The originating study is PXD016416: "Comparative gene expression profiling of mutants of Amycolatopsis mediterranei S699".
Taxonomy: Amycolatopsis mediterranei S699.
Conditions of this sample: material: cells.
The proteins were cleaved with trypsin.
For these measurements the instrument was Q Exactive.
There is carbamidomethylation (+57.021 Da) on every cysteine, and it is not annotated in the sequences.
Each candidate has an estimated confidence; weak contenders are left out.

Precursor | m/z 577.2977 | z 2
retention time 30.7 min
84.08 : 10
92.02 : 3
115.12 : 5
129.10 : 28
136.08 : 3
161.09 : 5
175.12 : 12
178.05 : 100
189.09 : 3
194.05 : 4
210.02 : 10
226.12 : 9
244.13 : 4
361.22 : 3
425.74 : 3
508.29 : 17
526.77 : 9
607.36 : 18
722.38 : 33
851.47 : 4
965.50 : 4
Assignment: TSDKDVFSVR
Match probability: 99%
Not ruled out: nothing close
Modified residues: none | Chemical formula: C49H80N14O18 | Monoisotopic mass: 1152.5775 Da | Precursor mass error: +2.9 ppm | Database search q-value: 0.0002 | Source protein: DNA-directed RNA polymerase subunit beta (rpoB, Q9L637) | Protein positions: 187-196 | Species: Amycolatopsis mediterranei
Fragment annotation: 722.38 y6+; 607.36 y5+; 508.29 y4+; 175.12 y1+; 84.08 imm(K-NH3); 526.77 y9++; 161.09 a2+; 965.50 y8+; 425.74 y7++; 361.22 y3+; 189.09 b2+